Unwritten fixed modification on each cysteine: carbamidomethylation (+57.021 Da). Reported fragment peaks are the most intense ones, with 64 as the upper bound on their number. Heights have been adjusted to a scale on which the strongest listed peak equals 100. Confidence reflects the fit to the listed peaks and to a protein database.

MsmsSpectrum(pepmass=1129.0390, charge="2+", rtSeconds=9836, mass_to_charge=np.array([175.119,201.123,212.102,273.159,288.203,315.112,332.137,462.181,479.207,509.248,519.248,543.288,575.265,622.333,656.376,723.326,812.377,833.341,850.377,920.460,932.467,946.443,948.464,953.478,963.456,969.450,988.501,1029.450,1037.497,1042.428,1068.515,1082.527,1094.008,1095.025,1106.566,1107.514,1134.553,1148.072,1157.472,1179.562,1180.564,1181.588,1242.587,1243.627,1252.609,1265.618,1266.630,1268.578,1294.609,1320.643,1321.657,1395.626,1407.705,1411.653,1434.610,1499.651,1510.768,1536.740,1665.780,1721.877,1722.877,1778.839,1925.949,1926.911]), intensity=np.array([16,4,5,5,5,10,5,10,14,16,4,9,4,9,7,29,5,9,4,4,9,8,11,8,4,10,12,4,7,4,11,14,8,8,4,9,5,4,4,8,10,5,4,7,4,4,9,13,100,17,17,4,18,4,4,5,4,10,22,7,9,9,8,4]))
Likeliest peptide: (+43.01)-KCFIEEIPDETMVIGNYR, near certain, 99%
Mods: carbamylation on the N-terminus; Precursor error: +3.5 ppm; Intensity explained: 51%; Source protein: Transmembrane emp24 domain-containing protein 9 (TMED9, Q9BVK6); Protein positions: 48-65; Species: Homo sapiens; Precursor neutral mass: 2256.063 Da; Stretches of unproven order: K1-C2, P8-D9, T11-V13, G15-Y17
Fragment assignments: 175.119 [y1] | 315.112 [b2-NH3] | 332.137 [b2] | 462.181 [b3-NH3] | 479.207 [b3] | 509.248 [y4] | 519.248 [internal FIEE] | 575.265 [b4-NH3] | 622.333 [y5] | 833.341 [b6-NH3] | 850.377 [b6] | 946.443 [b7-NH3] | 953.478 [y8] | 963.456 [b7] | 1082.527 [y9] | 1179.562 [y10-H2O] | 1180.564 [y10-H2O 13C] | 1294.609 [y11] | 1407.705 [y12] | 1536.740 [y13] | 1665.780 [y14] | 1778.839 [y15] | 1925.949 [y16]

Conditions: Material from Homo sapiens was analysed. Recorded for this sample: strain: LoVo. The sample was digested using trypsin. Precursors were fragmented using HCD.